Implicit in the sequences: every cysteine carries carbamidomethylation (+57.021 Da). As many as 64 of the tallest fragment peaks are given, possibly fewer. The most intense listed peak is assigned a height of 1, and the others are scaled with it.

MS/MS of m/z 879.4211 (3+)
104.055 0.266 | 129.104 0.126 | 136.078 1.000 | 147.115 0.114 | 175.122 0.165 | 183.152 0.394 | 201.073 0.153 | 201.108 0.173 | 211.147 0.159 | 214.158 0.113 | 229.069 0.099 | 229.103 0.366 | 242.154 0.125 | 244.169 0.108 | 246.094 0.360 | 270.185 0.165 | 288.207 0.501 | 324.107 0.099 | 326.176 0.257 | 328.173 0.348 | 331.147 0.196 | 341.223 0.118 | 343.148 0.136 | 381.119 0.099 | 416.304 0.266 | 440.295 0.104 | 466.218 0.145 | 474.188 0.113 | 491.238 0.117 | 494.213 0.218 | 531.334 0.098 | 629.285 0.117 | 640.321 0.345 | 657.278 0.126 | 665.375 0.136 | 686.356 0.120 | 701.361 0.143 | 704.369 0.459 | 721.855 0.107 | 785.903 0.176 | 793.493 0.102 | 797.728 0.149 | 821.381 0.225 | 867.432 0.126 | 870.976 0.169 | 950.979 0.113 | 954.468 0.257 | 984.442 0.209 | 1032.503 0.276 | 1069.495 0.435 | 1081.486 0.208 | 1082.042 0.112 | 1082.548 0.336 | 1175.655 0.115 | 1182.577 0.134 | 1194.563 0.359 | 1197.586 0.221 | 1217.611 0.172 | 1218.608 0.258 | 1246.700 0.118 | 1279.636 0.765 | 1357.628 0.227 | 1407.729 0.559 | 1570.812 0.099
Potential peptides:
1) KMNPMVYCGLYPIDSSDYVDLR - high
Chemical formula: C116H178N28O36S3; Mass error: +11.1 ppm; Taxon: Brochothrix thermosphacta; Observed mass: 2635.241 Da; Order taken from the database: K1-V6, Y7-G9, S16-D17, Y18-D20
Peak annotations: 104.06 = M immonium | 136.08 = Y immonium | 175.12 = y1 | 288.21 = y2 | 326.18 = int PID | 328.17 = int PMV | 331.15 = int CGL | 343.15 = int MNP | 474.19 = int MNPM | 491.24 = int PMVY | 494.21 = int YCGL | 640.32 = y11^2+ | 665.38 = y5 | 701.36 = b6 | 721.86 = y12^2+ | 867.43 = y7 | 954.47 = y8 | 1069.50 = y9 | 1081.49 = b9 | 1182.58 = y10 | 1194.56 = b10 | 1279.64 = y11 | 1357.63 = b11

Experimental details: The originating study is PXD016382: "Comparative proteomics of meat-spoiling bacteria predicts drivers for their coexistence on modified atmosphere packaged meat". Digestion protease: trypsin. Peptides were fragmented with HCD and the spectra were recorded on Q Exactive HF-X.